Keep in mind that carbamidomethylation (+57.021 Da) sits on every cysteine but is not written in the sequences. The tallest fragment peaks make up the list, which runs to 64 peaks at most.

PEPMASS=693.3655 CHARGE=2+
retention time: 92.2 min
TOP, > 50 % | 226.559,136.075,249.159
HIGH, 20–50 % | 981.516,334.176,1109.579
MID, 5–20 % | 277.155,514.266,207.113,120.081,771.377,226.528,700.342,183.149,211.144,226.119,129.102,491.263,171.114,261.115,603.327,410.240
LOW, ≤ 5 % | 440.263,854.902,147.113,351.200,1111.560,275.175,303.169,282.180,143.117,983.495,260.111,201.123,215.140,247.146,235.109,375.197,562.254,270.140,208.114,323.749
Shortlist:
  YIGAPLAWYGFK | 0.99
Molecular formula: C71H96N14O15; Monoisotopic mass: 1384.7180 Da; Mass error: -1.1 ppm; Matched intensity: 67%; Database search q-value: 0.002; Protein match: Transketolase (CBS1_07350, A0AAE5XBJ7); Termini: one end was not made by the enzyme
Assigned peaks: Y immonium at 136.075, a2 at 249.159, y8 at 981.516, b3 at 334.176, y10 at 1109.579, b2 at 277.155, y4 at 514.266, F immonium at 120.081, y6 at 771.377, y5 at 700.342, int PL-CO at 183.149, int PL at 211.144, int GAP at 226.119, y1-H2O at 129.102, y8^2+ at 491.263, int IG at 171.114, y11-NH3^2+ at 603.327, y1 at 147.113, y3 at 351.200, int APL at 282.180, int IG-CO at 143.117

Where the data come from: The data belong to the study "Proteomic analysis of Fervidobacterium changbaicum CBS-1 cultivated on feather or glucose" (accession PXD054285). organism=Fervidobacterium changbaicum. Peptides were generated by digestion with trypsin. Analysis was carried out on Orbitrap Exploris 480.